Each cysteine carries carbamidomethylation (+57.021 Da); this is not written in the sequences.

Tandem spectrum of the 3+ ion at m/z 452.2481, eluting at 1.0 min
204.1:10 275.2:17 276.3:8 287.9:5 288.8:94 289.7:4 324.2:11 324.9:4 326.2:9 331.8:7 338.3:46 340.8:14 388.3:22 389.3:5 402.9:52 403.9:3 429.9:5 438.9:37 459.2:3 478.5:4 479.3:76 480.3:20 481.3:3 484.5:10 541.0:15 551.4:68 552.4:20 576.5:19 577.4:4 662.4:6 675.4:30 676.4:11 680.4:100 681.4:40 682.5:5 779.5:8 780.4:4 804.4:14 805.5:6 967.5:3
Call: HIEVPVEYIAGK
Confidence in the match: 0.99
Mods: none; Calculated monoisotopic mass: 1353.7293 Da; Precursor error: -5.0 ppm; Residues the ladder does not order: H1-V4, G11-K12
Assignments:
204.1: y2
275.2: y3
388.3: y4
551.4: y5
680.4: y6
340.8: y6²⁺
779.5: y7
438.9: y8²⁺
479.3: b4
288.8: b5²⁺
675.4: b6
338.3: b6²⁺
804.4: b7
402.9: b7²⁺
967.5: b8
484.5: b8²⁺
541.0: b9²⁺
662.4: y6-H2O
331.8: y6-H2O²⁺
429.9: y8-H2O²⁺
576.5: b5 or b10²⁺
389.3: y4 iso1
480.3: b4 iso1
552.4: y5 iso1
676.4: b6 iso1
681.4: y6 iso1
780.4: y7 iso1
805.5: b7 iso1

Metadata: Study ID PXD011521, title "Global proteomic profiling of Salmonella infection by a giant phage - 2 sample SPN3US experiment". The protease used was trypsin. Spectrometer: LTQ Orbitrap Velos. The fragment scans are low resolution (about ±0.5 m/z).